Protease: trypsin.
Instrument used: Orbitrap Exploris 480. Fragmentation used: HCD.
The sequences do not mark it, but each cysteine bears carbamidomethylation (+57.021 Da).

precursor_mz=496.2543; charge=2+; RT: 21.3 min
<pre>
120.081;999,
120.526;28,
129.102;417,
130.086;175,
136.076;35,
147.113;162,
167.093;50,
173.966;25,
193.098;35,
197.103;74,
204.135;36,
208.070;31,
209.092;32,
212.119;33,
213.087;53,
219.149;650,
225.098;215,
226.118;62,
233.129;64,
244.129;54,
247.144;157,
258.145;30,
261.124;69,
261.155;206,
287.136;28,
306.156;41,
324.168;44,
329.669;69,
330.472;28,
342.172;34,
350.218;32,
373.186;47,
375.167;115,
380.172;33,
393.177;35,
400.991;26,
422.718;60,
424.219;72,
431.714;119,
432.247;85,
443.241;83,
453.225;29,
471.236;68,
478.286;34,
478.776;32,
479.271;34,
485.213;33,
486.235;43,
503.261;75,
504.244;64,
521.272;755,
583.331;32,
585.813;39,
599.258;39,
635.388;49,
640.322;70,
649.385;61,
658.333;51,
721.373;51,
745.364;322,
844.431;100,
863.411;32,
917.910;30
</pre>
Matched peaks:
147.113  y1 +K
261.155  y2 +N
424.219  y3 +Y
521.272  y4 +P
658.333  y5 +H
329.669  y5^2+
745.364  y6 +S
373.186  y6^2+
844.431  y7 +V
422.718  y7^2+
247.144  b2 +FV
471.236  b4 +SH
129.102  y1-H2O
130.086  y1-NH3
244.129  y2-NH3
503.261  y4-H2O
504.244  y4-NH3
453.225  b4-H2O
219.149  a2
443.241  a4
197.103  internal SH-CO
225.098  internal SH
233.129  internal PY-CO
261.124  internal PY
306.156  internal VSH-H2O
324.168  internal VSH
375.167  internal PYN
485.213  internal SHPY
120.081  F immonium
136.076  Y immonium
Best match: FVSHPYNK (confidence 99%)
Modified residues: none; Chemical formula: C47H66N12O12; Calculated monoisotopic mass: 990.4923 Da; Matched intensity: 79%